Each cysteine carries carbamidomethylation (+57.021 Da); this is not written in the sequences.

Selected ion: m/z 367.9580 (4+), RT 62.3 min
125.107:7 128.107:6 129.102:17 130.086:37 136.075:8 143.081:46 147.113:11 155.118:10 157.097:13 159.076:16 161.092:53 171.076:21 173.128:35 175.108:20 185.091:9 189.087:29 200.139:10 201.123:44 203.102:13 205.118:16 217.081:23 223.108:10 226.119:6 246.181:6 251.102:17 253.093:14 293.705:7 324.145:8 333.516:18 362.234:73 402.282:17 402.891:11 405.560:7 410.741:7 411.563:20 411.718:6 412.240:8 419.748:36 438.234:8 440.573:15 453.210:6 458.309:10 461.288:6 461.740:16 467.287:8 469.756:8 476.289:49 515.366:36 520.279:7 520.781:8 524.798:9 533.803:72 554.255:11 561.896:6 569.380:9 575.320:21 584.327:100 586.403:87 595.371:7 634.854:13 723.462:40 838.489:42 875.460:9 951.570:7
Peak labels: y(1) (147.113), y(2) (246.181), y(3) (402.282), y(4) (515.366), y(5) (586.403), y(5)²⁺ (293.705), y(6) (723.462), y(6)²⁺ (362.234), y(7) (838.489), y(7)²⁺ (419.748), y(8) (951.570), y(8)²⁺ (476.289), y(9)²⁺ (533.803), y(10)²⁺ (584.327), y(11)²⁺ (634.854), b(2) (201.123), y(1)-H2O (129.102), y(1)-NH3 (130.086), y(5)-NH3 (569.380), y(7)-H2O²⁺ (410.741), y(8)-H2O²⁺ (467.287), y(9)-H2O²⁺ (524.798), y(10)-H2O²⁺ (575.320), a(2) (173.128), int ST-CO (161.092), int ST-H2O (171.076), int TT-CO (175.108), int TT-H2O (185.091), int ST (189.087), int TT (203.102), int TD (217.081), int DH (253.093)
Leading candidate: LSTTDIDHALRVK 0.99
Formula: C63H109N19O21 | Bond coverage: 11 of 12 | Source protein: Transcription initiation factor TFIID subunit 6 (LOC113492730, A0A7E5VCY3) | Protein positions: 64-76 | Stretches of unproven order: L1-S2

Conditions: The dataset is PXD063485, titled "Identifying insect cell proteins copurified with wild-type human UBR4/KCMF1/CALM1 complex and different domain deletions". Organism(s): Trichoplusia ni. Sample conditions: strain: High Five cells; material: purified recombinant human UBR4/KCMF1/CALM1 complex with copurified insect proteins; extract: HisTrap affinity and size-exclusion purification. The proteins underwent trypsin digestion. The fragmentation method was HCD, and the measurements were made on Orbitrap Exploris 480.